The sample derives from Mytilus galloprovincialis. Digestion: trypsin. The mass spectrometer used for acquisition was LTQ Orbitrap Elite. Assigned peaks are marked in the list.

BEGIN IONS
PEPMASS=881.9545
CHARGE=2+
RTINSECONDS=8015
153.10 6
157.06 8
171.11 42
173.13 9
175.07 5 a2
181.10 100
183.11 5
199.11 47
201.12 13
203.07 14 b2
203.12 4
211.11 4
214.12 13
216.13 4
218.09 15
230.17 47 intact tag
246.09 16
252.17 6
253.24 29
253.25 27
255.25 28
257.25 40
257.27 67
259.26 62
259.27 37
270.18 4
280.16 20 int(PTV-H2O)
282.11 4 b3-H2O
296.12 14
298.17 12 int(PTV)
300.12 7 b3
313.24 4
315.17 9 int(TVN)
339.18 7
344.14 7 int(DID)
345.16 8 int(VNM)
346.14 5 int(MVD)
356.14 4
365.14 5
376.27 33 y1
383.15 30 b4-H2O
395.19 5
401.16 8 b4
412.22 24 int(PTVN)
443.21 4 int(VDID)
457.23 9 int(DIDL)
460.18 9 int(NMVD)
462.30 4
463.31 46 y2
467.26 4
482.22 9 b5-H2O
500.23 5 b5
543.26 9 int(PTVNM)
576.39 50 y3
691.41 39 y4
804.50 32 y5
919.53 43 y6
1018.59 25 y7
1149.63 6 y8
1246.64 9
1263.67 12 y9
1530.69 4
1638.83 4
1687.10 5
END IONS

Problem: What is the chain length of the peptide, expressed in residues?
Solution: 14 residues in total.

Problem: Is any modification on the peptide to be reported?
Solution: Yes, the peptide bears a TMT 6/10/11-plex tag on K14.

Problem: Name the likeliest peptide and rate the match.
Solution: SDPTVNMVDIDLSK[TMT6plex]
Conf.: 99%

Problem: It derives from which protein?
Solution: VWFD domain-containing protein (MGAL_10B092382A, A0A8B6HNF8), residues 2699 to 2712; the same sequence is also encoded elsewhere (other genes: 2).

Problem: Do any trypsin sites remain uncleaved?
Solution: Count: 0.

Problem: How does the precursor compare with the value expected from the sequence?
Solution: Compared with the calculated m/z (881.9584), the error amounts to -4.4 ppm.